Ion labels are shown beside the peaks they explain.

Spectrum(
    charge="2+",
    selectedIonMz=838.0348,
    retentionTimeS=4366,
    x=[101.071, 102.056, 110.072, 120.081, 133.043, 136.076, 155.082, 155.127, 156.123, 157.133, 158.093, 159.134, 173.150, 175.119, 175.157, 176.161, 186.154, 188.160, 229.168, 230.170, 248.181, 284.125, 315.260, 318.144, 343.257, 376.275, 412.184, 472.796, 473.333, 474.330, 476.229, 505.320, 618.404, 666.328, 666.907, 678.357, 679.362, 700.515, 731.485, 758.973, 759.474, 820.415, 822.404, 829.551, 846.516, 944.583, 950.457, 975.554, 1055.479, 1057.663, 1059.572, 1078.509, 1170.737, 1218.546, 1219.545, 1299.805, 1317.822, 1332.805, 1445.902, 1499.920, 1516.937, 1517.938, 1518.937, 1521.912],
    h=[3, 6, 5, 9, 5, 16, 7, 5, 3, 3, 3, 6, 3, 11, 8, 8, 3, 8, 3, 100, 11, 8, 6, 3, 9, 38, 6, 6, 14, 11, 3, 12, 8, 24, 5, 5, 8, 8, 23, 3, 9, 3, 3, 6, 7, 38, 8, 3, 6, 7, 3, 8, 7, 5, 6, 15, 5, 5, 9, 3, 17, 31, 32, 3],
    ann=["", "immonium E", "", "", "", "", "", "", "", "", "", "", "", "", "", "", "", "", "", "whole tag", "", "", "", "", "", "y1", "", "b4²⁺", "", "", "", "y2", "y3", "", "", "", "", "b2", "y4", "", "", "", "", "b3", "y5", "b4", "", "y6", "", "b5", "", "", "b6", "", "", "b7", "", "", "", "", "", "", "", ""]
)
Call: [+229.1629]-K[+229.1629]LEDLLEK[+229.1629]
Posterior probability: 90%
Other candidates: [+229.1629]-LK[+229.1629]EDLLEK[+229.1629] (prob. 10%)
These differ by one swap of neighbours.
Modifications: a TMT 6/10/11-plex tag on the N-terminus, a TMT 6/10/11-plex tag on K1 and a TMT 6/10/11-plex tag on K8
Formula: C68[13C]12H138N13[15N]3O21
Intensity explained: 43%
Bonds covered: 6 of 7
Protein match: Negative elongation factor complex member B (NELFB, A0ABI8AKG6)
Position in protein: 284-291
Protein's organism: Felis catus
Measured neutral mass: 1674.055 Da

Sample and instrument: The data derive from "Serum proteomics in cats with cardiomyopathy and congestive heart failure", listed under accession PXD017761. The sample under study is from Felis catus. The sample: material: serum. Enzyme used for proteolysis: trypsin. For these measurements the instrument was Q Exactive.